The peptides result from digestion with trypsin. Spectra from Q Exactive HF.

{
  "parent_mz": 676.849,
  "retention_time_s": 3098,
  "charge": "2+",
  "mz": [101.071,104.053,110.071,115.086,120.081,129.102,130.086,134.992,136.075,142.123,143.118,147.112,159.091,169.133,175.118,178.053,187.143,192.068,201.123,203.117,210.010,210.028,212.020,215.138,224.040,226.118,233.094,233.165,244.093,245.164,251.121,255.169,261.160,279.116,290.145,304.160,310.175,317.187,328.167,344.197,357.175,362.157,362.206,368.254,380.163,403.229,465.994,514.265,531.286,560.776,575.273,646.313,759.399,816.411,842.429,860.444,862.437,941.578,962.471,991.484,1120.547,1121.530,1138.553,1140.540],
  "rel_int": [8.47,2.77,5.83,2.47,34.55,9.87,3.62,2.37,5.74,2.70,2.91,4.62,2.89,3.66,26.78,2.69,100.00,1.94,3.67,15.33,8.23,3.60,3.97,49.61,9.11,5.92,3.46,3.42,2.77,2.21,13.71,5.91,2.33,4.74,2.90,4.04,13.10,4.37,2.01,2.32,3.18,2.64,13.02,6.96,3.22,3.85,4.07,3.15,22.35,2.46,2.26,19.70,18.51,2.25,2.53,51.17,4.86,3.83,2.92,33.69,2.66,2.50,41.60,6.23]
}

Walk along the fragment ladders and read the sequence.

Precursor neutral mass is 1351.683 Da (m/z 676.849, charge state 2+).

y series | from C-terminus | start H2O + H+ (19.018):
y1 175.118: +156.100 = R
y2 290.145: +115.027 = D
y3 403.229: +113.084 = L/I
y4 531.286: +128.057 = Q
y5 646.313: +115.027 = D
y6 759.399: +113.086 = L/I
y7 860.444: +101.045 = T
y8 991.484: +131.040 = M
y9 1138.553: +147.069 = F
From the last y ion to the whole peptide (MH+): 214.14 = possibly L/I + T

b series | from N-terminus | start H+ (1.007):
b2 215.138: +214.131 = possibly L/I + T
b3 362.206: +147.068 = F

Result: (214.131 Da)FMTLDQLDR, incomplete where a mass is shown. Read L as L or I.

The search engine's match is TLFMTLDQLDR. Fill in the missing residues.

Gap 214.131 -> TL (214.132)
Total: 1351.681 Da calculated, 1351.683 Da from the precursor.

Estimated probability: 99%
Ions assigned:
101.071,immonium Q
104.053,immonium M
120.081,immonium F
175.118,y1
187.143,a2
215.138,b2
233.094,int. MT
233.165,int. LF-CO
244.093,int. DQ
251.121,int. FM-CO
261.160,int. LF
279.116,int. FM
290.145,y2
344.197,b3-H2O
357.175,int. LDQ
362.206,b3
380.163,int. FMT
403.229,y3
514.265,y4-NH3
531.286,y4
560.776,y9-H2O 2+
646.313,y5
759.399,y6
842.429,y7-H2O
860.444,y7
991.484,y8
1120.547,y9-H2O
1121.530,y9-NH3
1138.553,y9